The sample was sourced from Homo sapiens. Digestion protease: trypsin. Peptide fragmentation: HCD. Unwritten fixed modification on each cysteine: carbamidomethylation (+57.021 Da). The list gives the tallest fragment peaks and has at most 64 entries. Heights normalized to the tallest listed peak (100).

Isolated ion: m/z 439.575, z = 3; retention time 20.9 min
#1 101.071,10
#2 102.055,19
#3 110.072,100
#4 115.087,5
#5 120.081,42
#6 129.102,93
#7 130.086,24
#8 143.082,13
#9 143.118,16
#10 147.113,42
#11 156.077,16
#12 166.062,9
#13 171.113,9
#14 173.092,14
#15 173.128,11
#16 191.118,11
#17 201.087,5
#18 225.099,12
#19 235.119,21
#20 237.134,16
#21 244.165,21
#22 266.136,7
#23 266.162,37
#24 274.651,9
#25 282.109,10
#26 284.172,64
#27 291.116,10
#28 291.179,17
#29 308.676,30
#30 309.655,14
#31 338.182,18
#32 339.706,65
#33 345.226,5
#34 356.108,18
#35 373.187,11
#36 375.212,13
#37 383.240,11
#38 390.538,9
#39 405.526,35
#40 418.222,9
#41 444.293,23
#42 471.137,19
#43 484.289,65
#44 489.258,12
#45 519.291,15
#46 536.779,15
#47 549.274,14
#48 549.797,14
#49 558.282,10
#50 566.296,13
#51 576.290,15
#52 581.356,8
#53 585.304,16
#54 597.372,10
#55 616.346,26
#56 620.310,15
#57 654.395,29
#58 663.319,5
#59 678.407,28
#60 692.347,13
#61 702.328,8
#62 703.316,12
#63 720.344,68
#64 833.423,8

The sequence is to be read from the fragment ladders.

For precursor m/z 439.575 and charge 3+: neutral mass 1315.703 Da.

Starting from water plus a proton (19.018), the y series reads from the C-terminus:
y1 147.113: +128.095 = K
y2 284.172: +137.059 = H
y3 383.240: +99.068 = V
y4 484.289: +101.049 = T
y5 597.372: +113.083 = L/I
y6 654.395: +57.023 = G
Last y -> MH+ (whole peptide): 662.32 = a gap of unknown composition

Start at 1.007 (a proton) and follow the b series from the N-terminus:
b? 375.212: +374.205 = a gap of unknown composition
b? 489.258: +114.046 = N
b? 576.290: +87.032 = S
b? 663.319: +87.029 = S
b? 720.344: +57.025 = G
b? 833.423: +113.079 = L/I

What the steps support is <374.205>NSSGLTVHK; they leave the rest open. L is written for L/I.

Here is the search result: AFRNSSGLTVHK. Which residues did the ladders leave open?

374.205 = AFR (calculated 374.207)
The whole peptide comes to 1315.700 Da, against 1315.703 measured.

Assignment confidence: 99%
Labelled peaks:
imm(H): 110.07
imm(F): 120.08
y1-H2O: 129.10
y1-NH3: 130.09
GL-CO internal: 143.12
y1: 147.11
GL internal: 171.11
a2: 191.12
VH internal: 237.13
y2-H2O: 266.16
y2: 284.17
TVH internal: 338.18
b3: 375.21
y3: 383.24
FRN internal: 418.22
y4: 484.29
b4: 489.26
b5-H2O: 558.28
b5: 576.29
y5: 597.37
y6: 654.40
b6: 663.32
a7: 692.35
b7-H2O: 702.33
b7-NH3: 703.32
b7: 720.34
b8: 833.42